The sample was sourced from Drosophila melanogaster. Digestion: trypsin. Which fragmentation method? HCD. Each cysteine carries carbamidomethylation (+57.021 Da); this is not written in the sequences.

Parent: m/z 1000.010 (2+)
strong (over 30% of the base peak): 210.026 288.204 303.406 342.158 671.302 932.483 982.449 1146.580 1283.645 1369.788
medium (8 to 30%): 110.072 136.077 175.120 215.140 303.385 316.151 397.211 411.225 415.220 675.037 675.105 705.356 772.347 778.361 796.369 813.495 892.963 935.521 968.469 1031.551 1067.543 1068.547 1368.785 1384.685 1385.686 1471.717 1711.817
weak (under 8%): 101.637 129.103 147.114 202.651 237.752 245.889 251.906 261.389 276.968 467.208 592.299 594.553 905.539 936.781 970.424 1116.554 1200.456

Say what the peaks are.
y1 175.120, y2 288.204, y6 705.356, y9 932.483, y10 1031.551, y11 1146.580, y12 1283.645, y13 1384.685, y14 1471.717, y17++ 892.963, b4 415.220, b9 968.469, b10 1067.543, b17 1711.817, b4-H2O 397.211, int DVT 316.151, imm H 110.072, b10 iso1 1068.547, y13 iso1 1385.686

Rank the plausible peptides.
VDVTLSTHDVGGLSSQDIR, confident

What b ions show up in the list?
b4, b9, b10 and b17.